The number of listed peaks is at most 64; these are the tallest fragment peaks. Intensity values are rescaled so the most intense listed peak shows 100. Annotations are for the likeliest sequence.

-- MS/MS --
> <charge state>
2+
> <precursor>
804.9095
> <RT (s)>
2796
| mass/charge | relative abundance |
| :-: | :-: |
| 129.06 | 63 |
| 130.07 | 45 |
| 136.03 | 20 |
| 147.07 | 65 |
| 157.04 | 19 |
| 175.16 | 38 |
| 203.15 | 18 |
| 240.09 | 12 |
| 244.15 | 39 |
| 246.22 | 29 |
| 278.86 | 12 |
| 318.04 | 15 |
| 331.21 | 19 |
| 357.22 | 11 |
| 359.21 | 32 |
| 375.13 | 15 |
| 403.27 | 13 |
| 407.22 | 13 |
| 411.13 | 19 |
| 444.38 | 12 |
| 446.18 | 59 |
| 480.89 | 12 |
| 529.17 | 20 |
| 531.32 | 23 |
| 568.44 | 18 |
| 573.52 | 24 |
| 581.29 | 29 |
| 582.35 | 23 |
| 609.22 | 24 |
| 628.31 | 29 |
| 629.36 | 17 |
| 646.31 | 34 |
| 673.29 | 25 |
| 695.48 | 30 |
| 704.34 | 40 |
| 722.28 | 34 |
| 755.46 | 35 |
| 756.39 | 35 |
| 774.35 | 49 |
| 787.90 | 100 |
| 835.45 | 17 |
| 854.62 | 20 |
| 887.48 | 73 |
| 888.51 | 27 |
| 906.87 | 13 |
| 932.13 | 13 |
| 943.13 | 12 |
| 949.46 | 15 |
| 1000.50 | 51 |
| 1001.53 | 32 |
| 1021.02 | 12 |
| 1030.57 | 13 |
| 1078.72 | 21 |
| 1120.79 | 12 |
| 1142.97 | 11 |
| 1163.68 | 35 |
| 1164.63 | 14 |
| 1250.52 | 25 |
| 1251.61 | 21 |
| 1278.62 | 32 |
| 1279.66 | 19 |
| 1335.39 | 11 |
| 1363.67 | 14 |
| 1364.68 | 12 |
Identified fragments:
129.06: y1-H2O
136.03: imm(Y)
147.07: y1
175.16: a2
203.15: b2
246.22: y2
331.21: b3
359.21: y3
444.38: y8 2+
446.18: b4
531.32: y5
568.44: b10 2+
609.22: b5
628.31: y6-H2O
646.31: y6
704.34: b6-H2O or y12 2+
722.28: b6
774.35: y7
835.45: b7
887.48: y8
888.51: y8 iso1
1000.50: y9
1001.53: y9 iso1
1163.68: y10
1164.63: y10 iso1
1250.52: b11
1251.61: b11 iso1
1278.62: y11
1279.66: y11 iso1
1363.67: b12
1364.68: b12 iso1
Likeliest peptide: SDQDYLLKDGDLVK
Chance of being right: 0.99
Competing matches: none found
Modified residues: none | Error: +0.1 ppm | Bond coverage: 12 of 13 | Order taken from the database: S1-D2

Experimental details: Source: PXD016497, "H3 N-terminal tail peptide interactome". Sample origin: Xenopus laevis. Proteins were subjected to digestion with trypsin. Fragmentation by HCD; spectra measured on Orbitrap Fusion. The fragment scans are low resolution (about ±0.5 m/z).